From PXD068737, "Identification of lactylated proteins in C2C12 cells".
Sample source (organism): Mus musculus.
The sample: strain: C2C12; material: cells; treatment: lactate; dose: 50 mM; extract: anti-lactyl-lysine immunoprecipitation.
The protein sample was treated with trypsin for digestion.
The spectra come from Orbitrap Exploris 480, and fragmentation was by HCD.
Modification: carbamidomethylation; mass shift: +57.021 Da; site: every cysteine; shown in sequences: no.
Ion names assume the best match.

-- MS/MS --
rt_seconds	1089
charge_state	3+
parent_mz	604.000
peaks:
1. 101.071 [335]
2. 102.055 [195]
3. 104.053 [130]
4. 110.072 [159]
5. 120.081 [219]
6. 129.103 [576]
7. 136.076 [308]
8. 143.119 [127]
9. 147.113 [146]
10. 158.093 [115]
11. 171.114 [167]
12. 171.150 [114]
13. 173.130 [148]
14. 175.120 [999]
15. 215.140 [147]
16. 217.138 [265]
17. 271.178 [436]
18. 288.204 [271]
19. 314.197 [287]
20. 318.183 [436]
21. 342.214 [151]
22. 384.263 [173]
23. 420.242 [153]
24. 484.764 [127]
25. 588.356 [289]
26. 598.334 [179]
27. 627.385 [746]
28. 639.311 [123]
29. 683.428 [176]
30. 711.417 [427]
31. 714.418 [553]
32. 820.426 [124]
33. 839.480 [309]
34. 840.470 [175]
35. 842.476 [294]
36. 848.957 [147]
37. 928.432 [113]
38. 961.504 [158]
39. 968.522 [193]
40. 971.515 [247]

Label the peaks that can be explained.
175.120 → y1 +R
288.204 → y2 +L
627.385 → y5 +PLE
314.197 → y5²⁺
714.418 → y6 +S
842.476 → y7 +Q
971.515 → y8 +E
848.957 → y15²⁺
171.114 → b2 +LG
598.334 → b6
711.417 → b7 +I
839.480 → b8 +Q
420.242 → b8²⁺
968.522 → b9 +E
484.764 → b9²⁺
158.093 → y1-NH3
271.178 → y2-NH3
143.119 → a2
101.071 → immonium Q
102.055 → immonium E

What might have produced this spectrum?
LGSRPSIQEQSPLELR (prob. 99%)

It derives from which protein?
Xin actin-binding repeat-containing protein 1 (Xirp1, O70373), residues 203 to 218.

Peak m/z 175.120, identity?
The ion y1 gives the peak at m/z 175.120; it corresponds to the last residue (R), charge 1+.

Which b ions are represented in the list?
b2, b6, b7, b8 and b9.